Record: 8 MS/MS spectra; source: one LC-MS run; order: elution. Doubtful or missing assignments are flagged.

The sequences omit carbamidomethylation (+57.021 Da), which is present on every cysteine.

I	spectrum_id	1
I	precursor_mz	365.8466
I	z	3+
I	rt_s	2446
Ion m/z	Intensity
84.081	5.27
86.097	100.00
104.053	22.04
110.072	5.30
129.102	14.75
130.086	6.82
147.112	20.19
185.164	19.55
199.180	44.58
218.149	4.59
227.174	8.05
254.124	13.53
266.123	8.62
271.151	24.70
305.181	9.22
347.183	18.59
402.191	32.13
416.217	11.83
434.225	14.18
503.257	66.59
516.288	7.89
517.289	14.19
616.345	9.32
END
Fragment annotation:
m/z 147.112: y1 +K
m/z 218.149: y2 +A
m/z 305.181: y3 +S
m/z 434.225: y4 +E
m/z 271.151: b2 +NR
m/z 402.191: b3 +M
m/z 129.102: y1-18
m/z 130.086: y1-17
m/z 416.217: y4-18
m/z 254.124: b2-17
m/z 84.081: Imm-K-17
m/z 104.053: Imm-M
Proposed peptide: NRMPYESAK (very high, 99%)
Neutral mass: 1094.518 Da; Order not fixed by the main ion series: N1-R2, P4-Y5

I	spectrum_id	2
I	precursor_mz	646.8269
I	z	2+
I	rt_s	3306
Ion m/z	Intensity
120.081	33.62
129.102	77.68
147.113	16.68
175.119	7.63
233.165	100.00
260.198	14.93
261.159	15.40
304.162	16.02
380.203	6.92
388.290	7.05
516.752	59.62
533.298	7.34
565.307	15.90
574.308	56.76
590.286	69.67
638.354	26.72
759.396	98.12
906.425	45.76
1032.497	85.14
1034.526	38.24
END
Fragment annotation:
m/z 175.119: y1 +R
m/z 304.162: y2 +E
m/z 759.396: y6
m/z 380.203: y6^2
m/z 1032.497: y9 +GSE
m/z 516.752: y9^2
m/z 590.286: y10^2 +F
m/z 261.159: b2 +LF
m/z 233.165: a2
m/z 120.081: Imm-F
Proposed peptide: LFGSEPTKEER (very high, 99%)
Neutral mass: 1291.639 Da; Order not fixed by the main ion series: G3-E5, P6-E9

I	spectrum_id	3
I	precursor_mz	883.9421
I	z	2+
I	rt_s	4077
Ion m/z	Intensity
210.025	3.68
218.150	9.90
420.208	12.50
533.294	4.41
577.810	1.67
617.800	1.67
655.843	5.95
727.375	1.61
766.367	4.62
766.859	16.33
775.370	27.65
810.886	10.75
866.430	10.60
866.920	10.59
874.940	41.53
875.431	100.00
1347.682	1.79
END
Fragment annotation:
m/z 218.150: y2 +AK
m/z 420.208: y4 +SD
m/z 533.294: y5 +L
m/z 727.375: y7 +GH
m/z 655.843: y12^2
m/z 617.800: b12^2
m/z 1347.682: b13 +L
m/z 775.370: b15^2 +SD
m/z 810.886: b16^2 +A
m/z 766.367: b15-18^2
m/z 766.859: b15-17^2
m/z 874.940: precursor-18^2
m/z 875.431: precursor-17^2
Proposed peptide: QAAADANRELGHLSDAK (high, 90%)
Neutral mass: 1765.870 Da; Order not fixed by the main ion series: Q1-D5, A6-L10, G11-H12, S14-D15

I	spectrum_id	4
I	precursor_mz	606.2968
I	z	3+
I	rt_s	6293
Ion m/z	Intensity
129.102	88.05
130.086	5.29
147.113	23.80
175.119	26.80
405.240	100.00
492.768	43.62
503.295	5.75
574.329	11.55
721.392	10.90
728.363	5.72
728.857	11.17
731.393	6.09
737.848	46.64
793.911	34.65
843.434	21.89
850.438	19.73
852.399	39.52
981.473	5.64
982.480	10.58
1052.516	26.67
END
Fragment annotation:
m/z 175.119: y1 +R
m/z 503.295: y5
m/z 574.329: y6 +A
m/z 721.392: y7 +F
m/z 850.438: y8 +E
m/z 981.473: y9 +M
m/z 1052.516: y10 +A
m/z 737.848: y15^2
m/z 852.399: y18^2 +GTA
Proposed peptide: IGTAGGNGHAMEFAGSAIR (very high, 99%)
Neutral mass: 1815.869 Da; Order not fixed by the main ion series: G2-A4, G5-H9, G15-I18

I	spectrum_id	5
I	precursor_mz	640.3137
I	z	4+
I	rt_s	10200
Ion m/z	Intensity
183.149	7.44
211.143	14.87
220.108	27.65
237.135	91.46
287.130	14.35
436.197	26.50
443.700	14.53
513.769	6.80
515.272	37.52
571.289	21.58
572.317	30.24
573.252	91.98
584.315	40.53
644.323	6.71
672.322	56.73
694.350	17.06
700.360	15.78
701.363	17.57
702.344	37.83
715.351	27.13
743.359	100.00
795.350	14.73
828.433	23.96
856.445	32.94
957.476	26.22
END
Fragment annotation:
m/z 436.197: y3 +TCR
m/z 573.252: y4 +H
m/z 287.130: y4^2
m/z 672.322: y5 +V
m/z 743.359: y6 +A
m/z 856.445: y7 +L
m/z 571.289: y10^2 +GDL
m/z 702.344: y12^2 +FD
m/z 237.135: b2 +VH
m/z 443.700: b8^2
m/z 795.350: b15^2
Proposed peptide: VHGMSMKDVGIFDGDLLAVHTCR (high, 90%)
Neutral mass: 2557.226 Da; Order not fixed by the main ion series: V1-H2, G3-D8, V9-I11, F12-D13, G14-D15, T21-R23

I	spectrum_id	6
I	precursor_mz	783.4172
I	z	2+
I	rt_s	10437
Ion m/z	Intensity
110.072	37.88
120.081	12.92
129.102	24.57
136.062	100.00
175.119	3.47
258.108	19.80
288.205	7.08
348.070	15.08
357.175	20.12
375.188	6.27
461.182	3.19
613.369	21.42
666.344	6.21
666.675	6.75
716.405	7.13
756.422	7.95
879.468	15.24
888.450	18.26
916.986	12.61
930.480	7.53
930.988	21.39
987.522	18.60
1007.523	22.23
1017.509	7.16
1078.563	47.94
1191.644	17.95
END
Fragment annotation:
m/z 175.119: y1 +R
m/z 716.405: y7
m/z 879.468: y8 +Y
m/z 1007.523: y9 +Q
m/z 1078.563: y10 +A
m/z 1191.644: y11 +I
m/z 375.188: b4
m/z 258.108: b3-18
m/z 357.175: b4-18
Proposed peptide: STSVIAQYTAALQGR (high, 90%)
Neutral mass: 1564.820 Da; Order not fixed by the main ion series: S1-V4, T9-G14

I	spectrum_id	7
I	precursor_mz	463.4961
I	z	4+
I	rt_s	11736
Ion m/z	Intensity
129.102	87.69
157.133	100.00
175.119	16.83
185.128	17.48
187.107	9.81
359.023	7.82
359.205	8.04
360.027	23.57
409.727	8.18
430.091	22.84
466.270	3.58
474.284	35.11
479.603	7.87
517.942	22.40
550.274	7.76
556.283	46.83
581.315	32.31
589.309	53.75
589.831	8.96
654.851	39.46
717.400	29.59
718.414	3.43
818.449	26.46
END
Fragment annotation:
m/z 175.119: y1 +R
m/z 474.284: y3 +WL
m/z 589.309: y4 +D
m/z 717.400: y5 +K
m/z 359.205: y5^2
m/z 818.449: y6 +T
m/z 409.727: y6^2
m/z 466.270: y7^2 +L
m/z 581.315: y9^2 +TE
m/z 654.851: y10^2 +F
m/z 479.603: y11^3 +K
m/z 517.942: y12^3 +D
m/z 556.283: y13^3 +D
m/z 185.128: b2 +AL
m/z 157.133: a2
Proposed peptide: ALDDKFTELTKDWLR (very high, 99%)
Neutral mass: 1849.955 Da; Order not fixed by the main ion series: A1-L2, T7-E8, W13-L14

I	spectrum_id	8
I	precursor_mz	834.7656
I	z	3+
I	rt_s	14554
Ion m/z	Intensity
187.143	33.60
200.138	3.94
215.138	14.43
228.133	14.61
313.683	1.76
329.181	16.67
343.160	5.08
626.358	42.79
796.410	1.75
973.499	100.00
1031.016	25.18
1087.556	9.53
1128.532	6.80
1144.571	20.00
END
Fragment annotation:
m/z 796.410: y14^2
m/z 973.499: y18^2
m/z 1031.016: y19^2 +D
m/z 1087.556: y20^2 +L
m/z 1144.571: y21^2 +N
m/z 215.138: b2 +TL
m/z 329.181: b3 +N
m/z 187.143: a2
m/z 200.138: int. LN-28
m/z 228.133: int. LN
m/z 343.160: int. NLD
Proposed peptide: TLNLDPASVLFVGDDLRDIESGR (low, 60%); else another sequence or form (low, 40%)
Neutral mass: 2501.275 Da

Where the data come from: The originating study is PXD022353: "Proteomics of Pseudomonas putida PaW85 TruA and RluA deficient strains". The sample originates from Pseudomonas putida KT2440. Sample conditions: strain: PaW85 (KT2440 isogenic); material: whole cells; genotype: wild type; medium: M9 glucose + casamino acids; time: mid-log phase. The protein sample was treated with trypsin for digestion. Mass spectrometer used: LTQ Orbitrap XL.